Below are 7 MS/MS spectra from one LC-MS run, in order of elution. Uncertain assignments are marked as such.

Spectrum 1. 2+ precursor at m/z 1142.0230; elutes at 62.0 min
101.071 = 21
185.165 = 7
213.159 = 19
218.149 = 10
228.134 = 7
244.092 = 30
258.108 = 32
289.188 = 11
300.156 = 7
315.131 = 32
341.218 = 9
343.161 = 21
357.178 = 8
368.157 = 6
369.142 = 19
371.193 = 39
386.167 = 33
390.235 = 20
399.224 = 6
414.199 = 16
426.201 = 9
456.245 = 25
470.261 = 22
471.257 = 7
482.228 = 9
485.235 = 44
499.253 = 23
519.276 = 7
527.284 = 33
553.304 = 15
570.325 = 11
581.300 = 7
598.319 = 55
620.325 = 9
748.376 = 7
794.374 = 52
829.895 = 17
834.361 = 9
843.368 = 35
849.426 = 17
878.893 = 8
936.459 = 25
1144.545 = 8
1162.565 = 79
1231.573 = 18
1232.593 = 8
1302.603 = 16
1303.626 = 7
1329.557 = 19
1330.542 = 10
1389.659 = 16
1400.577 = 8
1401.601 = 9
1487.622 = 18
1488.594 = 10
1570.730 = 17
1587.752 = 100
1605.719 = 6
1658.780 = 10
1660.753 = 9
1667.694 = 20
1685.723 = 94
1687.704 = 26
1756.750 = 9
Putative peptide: IVQDAAPTSAS[Phospho]PESTQTETAAK (confidence 0.99)
Chemical formula: C91H152N25O41P
Annotated peaks:
101.071 = 21 = imm. Q
185.165 = 7 = a2
213.159 = 19 = b2
218.149 = 10 = y2
228.134 = 7 = internal VQ
244.092 = 30 = internal QD
258.108 = 32 = internal DAA
289.188 = 11 = y3
300.156 = 7 = unknown
315.131 = 32 = internal QDA
341.218 = 9 = b3
343.161 = 21 = internal VQD
357.178 = 8 = internal APTS
368.157 = 6 = unknown
369.142 = 19 = unknown
371.193 = 39 = unknown
386.167 = 33 = internal QDAA
390.235 = 20 = y4
399.224 = 6 = unknown
414.199 = 16 = internal VQDA
426.201 = 9 = unknown
456.245 = 25 = b4
470.261 = 22 = unknown
471.257 = 7 = unknown
482.228 = 9 = unknown
485.235 = 44 = unknown
499.253 = 23 = unknown
519.276 = 7 = y5
527.284 = 33 = b5
553.304 = 15 = unknown
570.325 = 11 = a6
581.300 = 7 = b6-NH3
598.319 = 55 = b6
620.325 = 9 = y6
748.376 = 7 = y7
794.374 = 52 = y16-H3PO4^2+
829.895 = 17 = y17-H3PO4^2+
834.361 = 9 = y16-H2O^2+
843.368 = 35 = y16^2+
849.426 = 17 = y8
878.893 = 8 = y17^2+
936.459 = 25 = y9
1144.545 = 8 = y11-H2O
1162.565 = 79 = y11
1231.573 = 18 = y12-H3PO4
1232.593 = 8 = unknown
1302.603 = 16 = y13-H3PO4
1303.626 = 7 = unknown
1329.557 = 19 = y12
1330.542 = 10 = b13-NH3
1389.659 = 16 = y14-H3PO4
1400.577 = 8 = y13
1401.601 = 9 = unknown
1487.622 = 18 = y14
1488.594 = 10 = unknown
1570.730 = 17 = unknown
1587.752 = 100 = y16-H3PO4
1605.719 = 6 = unknown
1658.780 = 10 = y17-H3PO4
1660.753 = 9 = unknown
1667.694 = 20 = y16-H2O
1685.723 = 94 = y16
1687.704 = 26 = unknown
1756.750 = 9 = y17

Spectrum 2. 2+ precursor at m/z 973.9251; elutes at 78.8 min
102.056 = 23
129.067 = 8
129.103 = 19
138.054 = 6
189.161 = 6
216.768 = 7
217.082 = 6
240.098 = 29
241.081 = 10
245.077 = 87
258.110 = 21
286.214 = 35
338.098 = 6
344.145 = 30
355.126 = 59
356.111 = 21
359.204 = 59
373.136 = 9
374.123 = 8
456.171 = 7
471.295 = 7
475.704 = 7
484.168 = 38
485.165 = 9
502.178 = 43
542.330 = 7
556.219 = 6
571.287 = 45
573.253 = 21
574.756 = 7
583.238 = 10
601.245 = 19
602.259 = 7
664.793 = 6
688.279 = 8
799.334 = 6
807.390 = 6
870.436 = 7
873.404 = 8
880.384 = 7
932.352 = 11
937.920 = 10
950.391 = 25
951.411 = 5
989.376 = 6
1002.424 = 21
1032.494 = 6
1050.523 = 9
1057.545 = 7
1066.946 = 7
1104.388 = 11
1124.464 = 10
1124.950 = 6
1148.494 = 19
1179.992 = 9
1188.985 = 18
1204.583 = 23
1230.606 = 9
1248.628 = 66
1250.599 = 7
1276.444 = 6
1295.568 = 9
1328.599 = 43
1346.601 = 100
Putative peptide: EQDEVPTPTPTT[Phospho]PDPSR (confidence 0.70); alternatively EQDEVPTPTPT[Phospho]TPDPSR (confidence 0.15); alternatively EQDEVPTPT[Phospho]PTTPDPSR (confidence 0.15)
Positional isomers that this scan does not fully resolve.
Annotated peaks (best match):
102.056 = 23 = a1
129.067 = 8 = unknown
129.103 = 19 = unknown
138.054 = 6 = unknown
189.161 = 6 = unknown
216.768 = 7 = unknown
217.082 = 6 = internal DE-CO
240.098 = 29 = b2-H2O
241.081 = 10 = b2-NH3
245.077 = 87 = internal DE
258.110 = 21 = b2
286.214 = 35 = unknown
338.098 = 6 = unknown
344.145 = 30 = internal DEV
355.126 = 59 = b3-H2O
356.111 = 21 = b3-NH3
359.204 = 59 = y3
373.136 = 9 = b3
374.123 = 8 = unknown
456.171 = 7 = unknown
471.295 = 7 = unknown
475.704 = 7 = y8^2+
484.168 = 38 = b4-H2O
485.165 = 9 = unknown
502.178 = 43 = b4
542.330 = 7 = unknown
556.219 = 6 = unknown
571.287 = 45 = y5
573.253 = 21 = a5
574.756 = 7 = y10^2+
583.238 = 10 = b5-H2O
601.245 = 19 = b5
602.259 = 7 = unknown
664.793 = 6 = y12-H2O^2+
688.279 = 8 = unknown
799.334 = 6 = b7
807.390 = 6 = unknown
870.436 = 7 = unknown
873.404 = 8 = unknown
880.384 = 7 = unknown
932.352 = 11 = unknown
937.920 = 10 = unknown
950.391 = 25 = y8
951.411 = 5 = unknown
989.376 = 6 = unknown
1002.424 = 21 = unknown
1032.494 = 6 = unknown
1050.523 = 9 = y10-H3PO4
1057.545 = 7 = unknown
1066.946 = 7 = unknown
1104.388 = 11 = unknown
1124.464 = 10 = unknown
1124.950 = 6 = unknown
1148.494 = 19 = y10
1179.992 = 9 = unknown
1188.985 = 18 = unknown
1204.583 = 23 = unknown
1230.606 = 9 = unknown
1248.628 = 66 = y12-H3PO4
1250.599 = 7 = unknown
1276.444 = 6 = unknown
1295.568 = 9 = unknown
1328.599 = 43 = y12-H2O
1346.601 = 100 = y12

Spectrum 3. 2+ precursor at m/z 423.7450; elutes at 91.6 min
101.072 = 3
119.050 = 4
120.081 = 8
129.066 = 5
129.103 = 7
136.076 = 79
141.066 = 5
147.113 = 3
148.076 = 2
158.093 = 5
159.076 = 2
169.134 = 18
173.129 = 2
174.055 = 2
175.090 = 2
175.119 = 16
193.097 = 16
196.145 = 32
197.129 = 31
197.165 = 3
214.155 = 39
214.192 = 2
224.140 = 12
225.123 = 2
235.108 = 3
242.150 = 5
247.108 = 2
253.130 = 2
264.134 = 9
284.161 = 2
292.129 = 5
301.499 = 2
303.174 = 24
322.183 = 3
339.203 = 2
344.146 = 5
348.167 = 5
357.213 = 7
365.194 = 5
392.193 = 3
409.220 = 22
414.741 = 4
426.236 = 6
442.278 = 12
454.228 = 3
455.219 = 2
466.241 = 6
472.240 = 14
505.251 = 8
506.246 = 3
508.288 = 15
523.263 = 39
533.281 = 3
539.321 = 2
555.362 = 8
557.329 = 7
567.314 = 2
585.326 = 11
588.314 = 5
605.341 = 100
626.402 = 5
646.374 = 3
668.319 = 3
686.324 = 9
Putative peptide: QLPVSFR (confidence 0.98)
Chemical formula: C39H63N11O10
Cleavage: one end was not made by the enzyme
Annotated peaks:
101.072 = 3 = a1
119.050 = 4 = unknown
120.081 = 8 = imm. F
129.066 = 5 = unknown
129.103 = 7 = unknown
136.076 = 79 = unknown
141.066 = 5 = unknown
147.113 = 3 = unknown
148.076 = 2 = unknown
158.093 = 5 = y1-NH3
159.076 = 2 = unknown
169.134 = 18 = unknown
173.129 = 2 = unknown
174.055 = 2 = unknown
175.090 = 2 = unknown
175.119 = 16 = y1
193.097 = 16 = unknown
196.145 = 32 = unknown
197.129 = 31 = unknown
197.165 = 3 = unknown
214.155 = 39 = a2
214.192 = 2 = unknown
224.140 = 12 = b2-H2O
225.123 = 2 = b2-NH3
235.108 = 3 = unknown
242.150 = 5 = b2
247.108 = 2 = unknown
253.130 = 2 = unknown
264.134 = 9 = unknown
284.161 = 2 = internal PVS
292.129 = 5 = unknown
301.499 = 2 = unknown
303.174 = 24 = y5^2+
322.183 = 3 = unknown
339.203 = 2 = b3
344.146 = 5 = unknown
348.167 = 5 = unknown
357.213 = 7 = unknown
365.194 = 5 = unknown
392.193 = 3 = y3-NH3
409.220 = 22 = y3
414.741 = 4 = parent-H2O^2+
426.236 = 6 = unknown
442.278 = 12 = unknown
454.228 = 3 = unknown
455.219 = 2 = unknown
466.241 = 6 = unknown
472.240 = 14 = unknown
505.251 = 8 = unknown
506.246 = 3 = unknown
508.288 = 15 = y4
523.263 = 39 = unknown
533.281 = 3 = unknown
539.321 = 2 = unknown
555.362 = 8 = unknown
557.329 = 7 = unknown
567.314 = 2 = unknown
585.326 = 11 = unknown
588.314 = 5 = y5-NH3
605.341 = 100 = y5
626.402 = 5 = unknown
646.374 = 3 = unknown
668.319 = 3 = unknown
686.324 = 9 = unknown

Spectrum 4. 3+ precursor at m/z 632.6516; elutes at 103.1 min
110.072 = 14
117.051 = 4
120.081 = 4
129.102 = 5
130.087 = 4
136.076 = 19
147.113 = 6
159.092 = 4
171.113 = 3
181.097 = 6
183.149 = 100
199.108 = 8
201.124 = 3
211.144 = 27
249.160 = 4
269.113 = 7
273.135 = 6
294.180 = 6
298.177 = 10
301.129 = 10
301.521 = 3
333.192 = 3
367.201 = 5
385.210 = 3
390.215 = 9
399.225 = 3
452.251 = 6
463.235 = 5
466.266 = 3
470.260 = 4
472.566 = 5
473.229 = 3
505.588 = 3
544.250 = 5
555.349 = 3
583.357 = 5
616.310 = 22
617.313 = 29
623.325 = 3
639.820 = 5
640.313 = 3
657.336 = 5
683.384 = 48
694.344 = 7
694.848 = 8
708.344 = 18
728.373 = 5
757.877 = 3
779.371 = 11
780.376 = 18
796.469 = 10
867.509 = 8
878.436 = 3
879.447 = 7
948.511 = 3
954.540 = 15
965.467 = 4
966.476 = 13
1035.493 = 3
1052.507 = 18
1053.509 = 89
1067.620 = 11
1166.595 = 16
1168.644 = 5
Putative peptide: HYTAAIALDAHNHVLYS (confidence 0.90)
Chemical formula: C86H126N24O25
Cleavage: one end was not made by the enzyme
Annotated peaks:
110.072 = 14 = imm. H
117.051 = 4 = unknown
120.081 = 4 = unknown
129.102 = 5 = unknown
130.087 = 4 = unknown
136.076 = 19 = imm. Y
147.113 = 6 = unknown
159.092 = 4 = unknown
171.113 = 3 = unknown
181.097 = 6 = unknown
183.149 = 100 = unknown
199.108 = 8 = unknown
201.124 = 3 = unknown
211.144 = 27 = unknown
249.160 = 4 = unknown
269.113 = 7 = y2
273.135 = 6 = a2
294.180 = 6 = unknown
298.177 = 10 = unknown
301.129 = 10 = b2
301.521 = 3 = unknown
333.192 = 3 = unknown
367.201 = 5 = unknown
385.210 = 3 = unknown
390.215 = 9 = unknown
399.225 = 3 = unknown
452.251 = 6 = unknown
463.235 = 5 = unknown
466.266 = 3 = unknown
470.260 = 4 = unknown
472.566 = 5 = unknown
473.229 = 3 = unknown
505.588 = 3 = unknown
544.250 = 5 = b5
555.349 = 3 = unknown
583.357 = 5 = unknown
616.310 = 22 = unknown
617.313 = 29 = unknown
623.325 = 3 = unknown
639.820 = 5 = b12^2+
640.313 = 3 = unknown
657.336 = 5 = b6
683.384 = 48 = unknown
694.344 = 7 = unknown
694.848 = 8 = unknown
708.344 = 18 = b13^2+
728.373 = 5 = b7
757.877 = 3 = b14^2+
779.371 = 11 = unknown
780.376 = 18 = unknown
796.469 = 10 = unknown
867.509 = 8 = unknown
878.436 = 3 = unknown
879.447 = 7 = unknown
948.511 = 3 = unknown
954.540 = 15 = unknown
965.467 = 4 = unknown
966.476 = 13 = unknown
1035.493 = 3 = unknown
1052.507 = 18 = unknown
1053.509 = 89 = unknown
1067.620 = 11 = unknown
1166.595 = 16 = unknown
1168.644 = 5 = unknown

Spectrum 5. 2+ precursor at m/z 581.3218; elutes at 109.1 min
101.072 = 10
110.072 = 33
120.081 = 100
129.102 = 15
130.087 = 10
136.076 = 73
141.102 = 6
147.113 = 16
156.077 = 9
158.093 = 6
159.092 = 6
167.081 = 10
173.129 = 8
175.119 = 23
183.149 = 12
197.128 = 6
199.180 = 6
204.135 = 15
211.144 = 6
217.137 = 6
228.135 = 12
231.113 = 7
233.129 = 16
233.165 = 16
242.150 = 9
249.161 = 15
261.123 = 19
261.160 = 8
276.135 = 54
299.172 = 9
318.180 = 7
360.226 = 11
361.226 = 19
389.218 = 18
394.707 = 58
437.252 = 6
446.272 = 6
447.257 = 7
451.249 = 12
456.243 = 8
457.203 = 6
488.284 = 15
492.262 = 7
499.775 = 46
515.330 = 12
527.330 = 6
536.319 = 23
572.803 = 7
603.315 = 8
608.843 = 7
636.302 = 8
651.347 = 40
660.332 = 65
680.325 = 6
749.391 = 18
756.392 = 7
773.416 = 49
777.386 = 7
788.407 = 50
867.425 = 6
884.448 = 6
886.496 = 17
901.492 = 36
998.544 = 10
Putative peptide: AGFLIGDGAGVGK (confidence 0.90)
Chemical formula: C52H84N14O16
Annotated peaks:
101.072 = 10 = a2
110.072 = 33 = unknown
120.081 = 100 = imm. F
129.102 = 15 = y1-H2O
130.087 = 10 = y1-NH3
136.076 = 73 = unknown
141.102 = 6 = unknown
147.113 = 16 = y1
156.077 = 9 = unknown
158.093 = 6 = unknown
159.092 = 6 = unknown
167.081 = 10 = unknown
173.129 = 8 = unknown
175.119 = 23 = unknown
183.149 = 12 = unknown
197.128 = 6 = unknown
199.180 = 6 = unknown
204.135 = 15 = y2
211.144 = 6 = unknown
217.137 = 6 = unknown
228.135 = 12 = internal AGV
231.113 = 7 = unknown
233.129 = 16 = unknown
233.165 = 16 = unknown
242.150 = 9 = unknown
249.161 = 15 = unknown
261.123 = 19 = unknown
261.160 = 8 = unknown
276.135 = 54 = b3
299.172 = 9 = unknown
318.180 = 7 = internal GFL
360.226 = 11 = y4
361.226 = 19 = a4
389.218 = 18 = b4
394.707 = 58 = unknown
437.252 = 6 = unknown
446.272 = 6 = unknown
447.257 = 7 = unknown
451.249 = 12 = unknown
456.243 = 8 = unknown
457.203 = 6 = unknown
488.284 = 15 = y6
492.262 = 7 = unknown
499.775 = 46 = unknown
515.330 = 12 = unknown
527.330 = 6 = unknown
536.319 = 23 = unknown
572.803 = 7 = parent-NH3^2+
603.315 = 8 = y7
608.843 = 7 = unknown
636.302 = 8 = unknown
651.347 = 40 = unknown
660.332 = 65 = y8
680.325 = 6 = unknown
749.391 = 18 = unknown
756.392 = 7 = y9-NH3
773.416 = 49 = y9
777.386 = 7 = unknown
788.407 = 50 = unknown
867.425 = 6 = unknown
884.448 = 6 = unknown
886.496 = 17 = y10
901.492 = 36 = unknown
998.544 = 10 = unknown

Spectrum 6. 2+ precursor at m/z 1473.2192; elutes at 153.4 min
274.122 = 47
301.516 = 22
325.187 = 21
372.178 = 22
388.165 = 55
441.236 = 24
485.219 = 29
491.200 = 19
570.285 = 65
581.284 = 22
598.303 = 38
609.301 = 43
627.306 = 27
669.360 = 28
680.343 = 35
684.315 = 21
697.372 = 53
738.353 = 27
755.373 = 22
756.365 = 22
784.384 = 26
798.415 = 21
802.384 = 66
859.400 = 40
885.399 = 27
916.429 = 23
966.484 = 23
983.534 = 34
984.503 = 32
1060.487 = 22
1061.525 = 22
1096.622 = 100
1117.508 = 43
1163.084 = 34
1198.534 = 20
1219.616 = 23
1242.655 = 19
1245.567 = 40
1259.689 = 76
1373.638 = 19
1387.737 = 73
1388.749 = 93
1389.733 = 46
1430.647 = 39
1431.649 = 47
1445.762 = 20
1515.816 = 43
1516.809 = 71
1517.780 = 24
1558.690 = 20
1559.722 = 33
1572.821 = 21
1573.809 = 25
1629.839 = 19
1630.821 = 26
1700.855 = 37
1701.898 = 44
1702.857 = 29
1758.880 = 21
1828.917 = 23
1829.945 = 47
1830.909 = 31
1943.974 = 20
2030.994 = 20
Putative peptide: LC[Carbamidomethyl]NPIVTK[Carbamidomethyl]LYQGAGGAGAGGSGGPTIEEVD (confidence 0.90)
Chemical formula: C125H201N35O45S
Annotated peaks:
274.122 = 47 = b2
301.516 = 22 = unknown
325.187 = 21 = internal NPI
372.178 = 22 = internal IEE
388.165 = 55 = b3
441.236 = 24 = internal PTIE
485.219 = 29 = b4
491.200 = 19 = y4
570.285 = 65 = unknown
581.284 = 22 = b5-NH3
598.303 = 38 = b5
609.301 = 43 = unknown
627.306 = 27 = unknown
669.360 = 28 = unknown
680.343 = 35 = b6-NH3
684.315 = 21 = unknown
697.372 = 53 = b6
738.353 = 27 = unknown
755.373 = 22 = unknown
756.365 = 22 = unknown
784.384 = 26 = y7-H2O
798.415 = 21 = b7
802.384 = 66 = y7
859.400 = 40 = y8
885.399 = 27 = unknown
916.429 = 23 = y9
966.484 = 23 = unknown
983.534 = 34 = b8
984.503 = 32 = unknown
1060.487 = 22 = y11
1061.525 = 22 = unknown
1096.622 = 100 = b9
1117.508 = 43 = y12
1163.084 = 34 = b25-NH3^2+
1198.534 = 20 = unknown
1219.616 = 23 = b26-NH3^2+
1242.655 = 19 = b10-NH3
1245.567 = 40 = y14
1259.689 = 76 = b10
1373.638 = 19 = y16
1387.737 = 73 = b11
1388.749 = 93 = b11 iso1
1389.733 = 46 = unknown
1430.647 = 39 = y17
1431.649 = 47 = y17 iso1
1445.762 = 20 = unknown
1515.816 = 43 = b13
1516.809 = 71 = b13 iso1
1517.780 = 24 = unknown
1558.690 = 20 = y19
1559.722 = 33 = unknown
1572.821 = 21 = b14
1573.809 = 25 = unknown
1629.839 = 19 = b15
1630.821 = 26 = unknown
1700.855 = 37 = b16
1701.898 = 44 = unknown
1702.857 = 29 = unknown
1758.880 = 21 = unknown
1828.917 = 23 = b18
1829.945 = 47 = unknown
1830.909 = 31 = unknown
1943.974 = 20 = unknown
2030.994 = 20 = unknown

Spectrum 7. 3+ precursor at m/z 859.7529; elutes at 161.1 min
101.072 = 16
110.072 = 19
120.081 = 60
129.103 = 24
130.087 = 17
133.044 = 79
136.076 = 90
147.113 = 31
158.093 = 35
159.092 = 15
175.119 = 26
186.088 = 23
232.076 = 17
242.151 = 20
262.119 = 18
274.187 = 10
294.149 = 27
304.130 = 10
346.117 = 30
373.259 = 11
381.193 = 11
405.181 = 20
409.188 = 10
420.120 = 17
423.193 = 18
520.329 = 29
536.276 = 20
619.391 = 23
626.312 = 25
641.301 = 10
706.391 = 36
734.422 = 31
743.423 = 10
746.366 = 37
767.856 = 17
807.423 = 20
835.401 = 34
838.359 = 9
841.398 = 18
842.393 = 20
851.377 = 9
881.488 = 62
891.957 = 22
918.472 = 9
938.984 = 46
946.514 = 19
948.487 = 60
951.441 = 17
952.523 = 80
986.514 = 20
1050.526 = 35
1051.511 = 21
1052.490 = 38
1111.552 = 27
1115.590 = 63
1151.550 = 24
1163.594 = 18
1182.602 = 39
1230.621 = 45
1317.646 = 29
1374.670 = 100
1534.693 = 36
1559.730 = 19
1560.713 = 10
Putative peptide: AAANGHVVDIYAC[Carbamidomethyl]ALDQTGLLEM[Oxidation]K picked at isotope +1 (confidence 0.99)
Chemical formula: C110H178N30O37S2
Annotated peaks:
101.072 = 16 = imm. Q
110.072 = 19 = imm. H
120.081 = 60 = unknown
129.103 = 24 = y1-H2O
130.087 = 17 = y1-NH3
133.044 = 79 = imm. C(cam)
136.076 = 90 = imm. Y
147.113 = 31 = y1
158.093 = 35 = unknown
159.092 = 15 = unknown
175.119 = 26 = unknown
186.088 = 23 = unknown
232.076 = 17 = unknown
242.151 = 20 = unknown
262.119 = 18 = unknown
274.187 = 10 = unknown
294.149 = 27 = y2
304.130 = 10 = unknown
346.117 = 30 = unknown
373.259 = 11 = unknown
381.193 = 11 = unknown
405.181 = 20 = y3-H2O
409.188 = 10 = unknown
420.120 = 17 = unknown
423.193 = 18 = y3
520.329 = 29 = unknown
536.276 = 20 = y4
619.391 = 23 = unknown
626.312 = 25 = unknown
641.301 = 10 = unknown
706.391 = 36 = y6
734.422 = 31 = unknown
743.423 = 10 = unknown
746.366 = 37 = unknown
767.856 = 17 = unknown
807.423 = 20 = y7
835.401 = 34 = b9
838.359 = 9 = unknown
841.398 = 18 = unknown
842.393 = 20 = unknown
851.377 = 9 = unknown
881.488 = 62 = unknown
891.957 = 22 = unknown
918.472 = 9 = y8-NH3
938.984 = 46 = unknown
946.514 = 19 = unknown
948.487 = 60 = b10
951.441 = 17 = unknown
952.523 = 80 = unknown
986.514 = 20 = y9-CH4SO
1050.526 = 35 = y9
1051.511 = 21 = unknown
1052.490 = 38 = unknown
1111.552 = 27 = b11
1115.590 = 63 = unknown
1151.550 = 24 = unknown
1163.594 = 18 = y10
1182.602 = 39 = b12
1230.621 = 45 = unknown
1317.646 = 29 = unknown
1374.670 = 100 = unknown
1534.693 = 36 = unknown
1559.730 = 19 = unknown
1560.713 = 10 = unknown

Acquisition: Conditions of this sample: organism: Gallus gallus; fraction: high-pH fraction 7. Digestion was done with trypsin. The fragmentation method was HCD, and the measurements were made on Q Exactive.